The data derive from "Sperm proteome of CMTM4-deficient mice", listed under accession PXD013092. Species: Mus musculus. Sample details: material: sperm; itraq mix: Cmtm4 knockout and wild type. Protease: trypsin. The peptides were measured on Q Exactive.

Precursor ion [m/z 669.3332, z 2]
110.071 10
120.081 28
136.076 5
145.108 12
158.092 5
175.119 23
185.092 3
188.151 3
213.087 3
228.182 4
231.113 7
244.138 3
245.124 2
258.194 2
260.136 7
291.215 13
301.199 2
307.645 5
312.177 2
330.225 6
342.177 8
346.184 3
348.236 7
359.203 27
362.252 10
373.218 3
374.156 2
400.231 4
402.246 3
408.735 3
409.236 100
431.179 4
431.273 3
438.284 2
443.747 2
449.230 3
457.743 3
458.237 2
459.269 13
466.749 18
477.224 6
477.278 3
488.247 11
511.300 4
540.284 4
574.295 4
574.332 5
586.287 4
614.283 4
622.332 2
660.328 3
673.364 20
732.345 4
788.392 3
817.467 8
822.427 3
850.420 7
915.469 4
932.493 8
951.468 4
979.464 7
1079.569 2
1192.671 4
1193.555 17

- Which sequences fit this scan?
  [iTRAQ4plex]-DYFEQYGK[iTRAQ4plex] [99%]

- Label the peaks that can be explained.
  120.081: immonium F | 136.076: immonium Y | 145.108: whole tag | 260.136: b1 | 291.215: y1 | 330.225: y2-H2O | 348.236: y2 | 449.230: y6-H2O^2 | 458.237: y6^2 | 511.300: y3 | 622.332: y4-NH3 | 660.328: precursor-H2O^2 | 915.469: y6

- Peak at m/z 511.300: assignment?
  m/z 511.300 = y3; the last 3 residues (YGK), charge 1+.

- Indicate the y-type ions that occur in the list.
  y1, y2, y3 and y6.

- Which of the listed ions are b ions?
  b1.